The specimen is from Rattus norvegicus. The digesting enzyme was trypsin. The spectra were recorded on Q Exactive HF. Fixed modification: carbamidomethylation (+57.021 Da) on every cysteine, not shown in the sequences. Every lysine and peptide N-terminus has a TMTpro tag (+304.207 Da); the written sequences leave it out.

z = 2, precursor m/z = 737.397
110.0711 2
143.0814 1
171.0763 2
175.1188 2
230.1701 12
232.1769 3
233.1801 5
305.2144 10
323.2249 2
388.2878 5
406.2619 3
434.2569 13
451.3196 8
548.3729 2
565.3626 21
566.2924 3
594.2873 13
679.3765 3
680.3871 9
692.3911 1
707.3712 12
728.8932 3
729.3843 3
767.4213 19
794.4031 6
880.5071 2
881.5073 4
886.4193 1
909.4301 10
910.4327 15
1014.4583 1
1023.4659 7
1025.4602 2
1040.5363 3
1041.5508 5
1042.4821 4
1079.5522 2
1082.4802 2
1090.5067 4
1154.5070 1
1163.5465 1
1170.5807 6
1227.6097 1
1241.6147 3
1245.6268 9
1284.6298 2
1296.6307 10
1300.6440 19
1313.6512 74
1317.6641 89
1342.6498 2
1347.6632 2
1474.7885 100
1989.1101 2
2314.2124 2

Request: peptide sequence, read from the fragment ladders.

Charge 2+ and m/z 737.397 put the neutral mass of the precursor at 1472.779 Da.

From the C-terminus, the y series, with water plus one proton (19.018) as its origin:
y1 451.3196: +432.3018 = K(+304.21)
y2 565.3626: +114.0430 = N
y3 680.3871: +115.0245 = D
y4 767.4213: +87.0342 = S
y5 880.5071: +113.0858 = L/I
y6 1040.5363: +160.0292 = C(+57.02)
The whole peptide (MH+) lies 433.25 above the last y ion, matching E with the terminal +304.21

Here is the b series, read from the N-terminus and starting from a proton (1.007):
b1 434.2569: +433.2496 = E with the terminal +304.21
b2 594.2873: +160.0304 = C(+57.02)
b3 707.3712: +113.0839 = L/I
b4 794.4031: +87.0319 = S
b5 909.4301: +115.0270 = D
b6 1023.4659: +114.0358 = N
From the final b ion to the full peptide (MH+, water subtracted): 432.31 = K(+304.21)

Result: ECISDNK, 1472.779 Da (calculated). The mass differences alone cannot distinguish L from I.

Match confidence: near certain, 99%
Fragment ions: {"305.2144": "intact tag", "406.2619": "a1", "434.2569": "b1", "451.3196": "y1", "565.3626": "y2", "566.2924": "a2", "594.2873": "b2", "679.3765": "a3", "680.3871": "y3", "707.3712": "b3", "767.4213": "y4", "794.4031": "b4", "880.5071": "y5", "909.4301": "b5", "1023.4659": "b6", "1040.5363": "y6"}